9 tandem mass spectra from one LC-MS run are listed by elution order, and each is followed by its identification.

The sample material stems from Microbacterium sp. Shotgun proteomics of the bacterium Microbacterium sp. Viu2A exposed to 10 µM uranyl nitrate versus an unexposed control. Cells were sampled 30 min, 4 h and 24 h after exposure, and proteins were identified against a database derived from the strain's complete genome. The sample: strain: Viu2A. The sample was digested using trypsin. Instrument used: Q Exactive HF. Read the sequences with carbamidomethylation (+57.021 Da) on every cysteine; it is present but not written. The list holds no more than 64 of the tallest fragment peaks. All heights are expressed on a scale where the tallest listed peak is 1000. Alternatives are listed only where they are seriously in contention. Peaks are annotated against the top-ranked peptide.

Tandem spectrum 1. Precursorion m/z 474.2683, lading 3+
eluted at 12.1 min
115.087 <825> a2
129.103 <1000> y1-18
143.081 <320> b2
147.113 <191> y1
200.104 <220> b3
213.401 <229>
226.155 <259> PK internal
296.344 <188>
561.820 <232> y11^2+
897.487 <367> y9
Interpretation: AAGVPKGSATPHTVK
Posterior probability: 90%
Runners-up: none in contention
Precursor mass error: -0.2 ppm
Share of listed intensity explained: 89%
Protein match: 50S ribosomal protein L11 (rplK, A0ACD4B4N3)
Measured neutral mass: 1419.783 Da

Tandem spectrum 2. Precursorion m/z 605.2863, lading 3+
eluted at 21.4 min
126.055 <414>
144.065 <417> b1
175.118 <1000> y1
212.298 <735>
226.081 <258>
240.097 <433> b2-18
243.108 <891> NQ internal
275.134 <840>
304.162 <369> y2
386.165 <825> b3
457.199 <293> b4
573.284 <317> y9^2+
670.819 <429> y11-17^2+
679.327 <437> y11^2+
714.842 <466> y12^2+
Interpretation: (+42.01)-TNQAPDEAAREREER
Posterior probability: 90%
Runners-up: none in contention
Precursor mass error: +1.1 ppm
Share of listed intensity explained: 72%
Measured neutral mass: 1812.837 Da

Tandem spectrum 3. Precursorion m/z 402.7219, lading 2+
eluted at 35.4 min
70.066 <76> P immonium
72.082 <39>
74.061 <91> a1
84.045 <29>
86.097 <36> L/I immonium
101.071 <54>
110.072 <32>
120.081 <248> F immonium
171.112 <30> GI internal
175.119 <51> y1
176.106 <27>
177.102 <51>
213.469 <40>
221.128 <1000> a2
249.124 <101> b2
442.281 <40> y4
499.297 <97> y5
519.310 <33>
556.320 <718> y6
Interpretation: TFGGPGIR
Posterior probability: 99%
Runners-up: none in contention
Precursor mass error: +0.3 ppm
Share of listed intensity explained: 89%
Measured neutral mass: 803.429 Da

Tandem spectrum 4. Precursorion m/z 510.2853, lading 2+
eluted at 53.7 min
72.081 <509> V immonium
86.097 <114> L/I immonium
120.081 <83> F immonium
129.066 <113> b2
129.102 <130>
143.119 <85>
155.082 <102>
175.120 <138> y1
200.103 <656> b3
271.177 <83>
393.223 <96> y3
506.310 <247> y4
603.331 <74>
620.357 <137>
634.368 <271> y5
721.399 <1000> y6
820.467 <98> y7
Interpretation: AGAVSQLAFR
Posterior probability: 99%
Runners-up: none in contention
Precursor mass error: +0.1 ppm
Share of listed intensity explained: 84%
Measured neutral mass: 1018.556 Da

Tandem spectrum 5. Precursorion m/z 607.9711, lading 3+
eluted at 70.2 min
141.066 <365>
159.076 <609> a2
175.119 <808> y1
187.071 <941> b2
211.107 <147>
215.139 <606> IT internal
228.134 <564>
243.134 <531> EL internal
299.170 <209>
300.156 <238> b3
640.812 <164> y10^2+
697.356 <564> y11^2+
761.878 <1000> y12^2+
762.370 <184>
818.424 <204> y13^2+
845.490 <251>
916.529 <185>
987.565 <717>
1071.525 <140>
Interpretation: GELEITDVNREYLDR
Posterior probability: 90%
Runners-up: none in contention
Precursor mass error: +0.6 ppm
Share of listed intensity explained: 67%
Protein match: Glucose-1-phosphate thymidylyltransferase RfbA (rfbA, A0ACD4B2Y3)
Measured neutral mass: 1820.891 Da

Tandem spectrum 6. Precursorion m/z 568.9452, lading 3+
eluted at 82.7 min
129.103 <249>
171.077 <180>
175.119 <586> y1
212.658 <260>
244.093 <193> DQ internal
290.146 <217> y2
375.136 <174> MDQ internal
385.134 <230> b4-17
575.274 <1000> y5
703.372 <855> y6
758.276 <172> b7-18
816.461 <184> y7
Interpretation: QSDAMDQLIKGVEDR
Posterior probability: 90%
Runners-up: none in contention
Precursor mass error: -0.6 ppm
Share of listed intensity explained: 84%
Measured neutral mass: 1703.814 Da

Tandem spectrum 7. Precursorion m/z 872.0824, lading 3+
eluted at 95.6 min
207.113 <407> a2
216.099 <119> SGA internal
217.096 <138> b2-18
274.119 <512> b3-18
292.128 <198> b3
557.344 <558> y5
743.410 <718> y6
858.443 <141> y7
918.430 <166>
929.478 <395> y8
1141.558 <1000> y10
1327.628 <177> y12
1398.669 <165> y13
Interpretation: FSGATGTWSAHLAADPDADWPTIAR
Posterior probability: 90%
Runners-up: none in contention
Precursor mass error: +0.2 ppm
Share of listed intensity explained: 96%
Measured neutral mass: 2613.225 Da

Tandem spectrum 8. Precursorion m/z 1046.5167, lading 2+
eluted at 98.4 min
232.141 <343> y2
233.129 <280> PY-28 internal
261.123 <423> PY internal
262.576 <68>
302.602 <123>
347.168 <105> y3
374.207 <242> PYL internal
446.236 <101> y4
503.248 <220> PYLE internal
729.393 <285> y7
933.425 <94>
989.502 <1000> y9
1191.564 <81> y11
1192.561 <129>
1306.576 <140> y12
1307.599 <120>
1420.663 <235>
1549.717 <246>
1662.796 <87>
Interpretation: VAPYLELDSDPYPSVVDGR
Posterior probability: 90%
Runners-up: none in contention
Precursor mass error: +1.3 ppm
Share of listed intensity explained: 75%
Measured neutral mass: 2091.019 Da

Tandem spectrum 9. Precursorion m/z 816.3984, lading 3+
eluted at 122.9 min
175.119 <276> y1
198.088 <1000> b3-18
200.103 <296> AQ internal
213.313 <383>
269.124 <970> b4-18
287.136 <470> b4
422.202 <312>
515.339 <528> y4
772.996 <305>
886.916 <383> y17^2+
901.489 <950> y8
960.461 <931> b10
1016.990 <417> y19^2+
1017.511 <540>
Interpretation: GASAQLFADVEAEAADAAEDLRAR
Posterior probability: 90%
Runners-up: none in contention
Precursor mass error: +0.4 ppm
Share of listed intensity explained: 80%
Measured neutral mass: 2446.173 Da